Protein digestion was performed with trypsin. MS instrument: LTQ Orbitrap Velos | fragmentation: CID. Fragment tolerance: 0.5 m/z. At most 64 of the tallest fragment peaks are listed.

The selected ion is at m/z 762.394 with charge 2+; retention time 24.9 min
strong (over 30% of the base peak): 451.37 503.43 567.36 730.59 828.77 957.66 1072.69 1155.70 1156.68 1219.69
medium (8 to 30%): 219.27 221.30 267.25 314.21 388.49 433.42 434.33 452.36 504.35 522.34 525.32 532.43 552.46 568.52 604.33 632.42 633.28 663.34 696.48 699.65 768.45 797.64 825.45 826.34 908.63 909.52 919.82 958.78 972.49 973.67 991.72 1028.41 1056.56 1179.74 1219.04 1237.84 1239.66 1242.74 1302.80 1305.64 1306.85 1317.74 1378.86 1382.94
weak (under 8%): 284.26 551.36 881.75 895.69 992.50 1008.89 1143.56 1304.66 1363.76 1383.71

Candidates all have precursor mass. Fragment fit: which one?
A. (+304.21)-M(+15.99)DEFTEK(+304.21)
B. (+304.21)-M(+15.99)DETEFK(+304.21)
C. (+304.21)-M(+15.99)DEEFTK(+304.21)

C - (+304.21)-M(+15.99)DEEFTK(+304.21). b and y ions with a match: 7 for A, 8 for B and 11 for C.

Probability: 0.99
Fragment assignments: y1 (451.37); y2 (552.46); y3 (699.65); y4 (828.77); y5 (957.66); y6 (1072.69); b1 (452.36); b2 (567.36); b3 (696.48); b4 (825.45); b5 (972.49); y1-18 (433.42); y1-17 (434.33); b2 isotope (568.52); b4 isotope (826.34); y5 isotope (958.78)